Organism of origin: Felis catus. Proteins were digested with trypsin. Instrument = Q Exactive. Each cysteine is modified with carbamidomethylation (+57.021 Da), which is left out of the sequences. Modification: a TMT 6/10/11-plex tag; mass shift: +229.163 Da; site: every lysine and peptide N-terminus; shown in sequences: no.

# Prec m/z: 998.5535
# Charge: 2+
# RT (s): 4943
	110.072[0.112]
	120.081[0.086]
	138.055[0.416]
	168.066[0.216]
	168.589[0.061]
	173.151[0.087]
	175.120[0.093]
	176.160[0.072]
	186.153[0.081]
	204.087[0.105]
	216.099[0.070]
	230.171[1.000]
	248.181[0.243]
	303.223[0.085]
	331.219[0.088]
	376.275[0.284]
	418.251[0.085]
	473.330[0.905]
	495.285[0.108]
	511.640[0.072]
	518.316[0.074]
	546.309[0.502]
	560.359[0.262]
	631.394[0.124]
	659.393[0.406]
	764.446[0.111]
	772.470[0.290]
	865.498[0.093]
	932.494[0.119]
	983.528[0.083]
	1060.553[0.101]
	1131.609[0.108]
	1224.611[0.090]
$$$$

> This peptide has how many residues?
14 amino acid residues.

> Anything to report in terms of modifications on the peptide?
No, there is none to report.

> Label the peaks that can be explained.
  120.081 immonium F
  216.099 internal SQ
  230.171 cleaved tag
  303.223 a1
  331.219 b1
  376.275 y1
  418.251 b2
  473.330 y2
  518.316 a3
  546.309 b3
  560.359 y3
  631.394 a4
  659.393 b4
  764.446 y5
  772.470 b5
  865.498 y6
  932.494 b6
  1060.553 b7
  1131.609 b8
  1224.611 y9

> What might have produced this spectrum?
* TSQLLCQATGFSPK	99%

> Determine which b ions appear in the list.
b1, b2, b3, b4, b5, b6, b7 and b8.

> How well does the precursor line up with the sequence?
By calculation the m/z is 998.5505, which means an error of +3.0 ppm.

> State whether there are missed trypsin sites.
Zero missed sites.

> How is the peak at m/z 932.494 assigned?
m/z 932.494 is assigned as b6, that is, the first 6 residues (TSQLLC), charge 1+.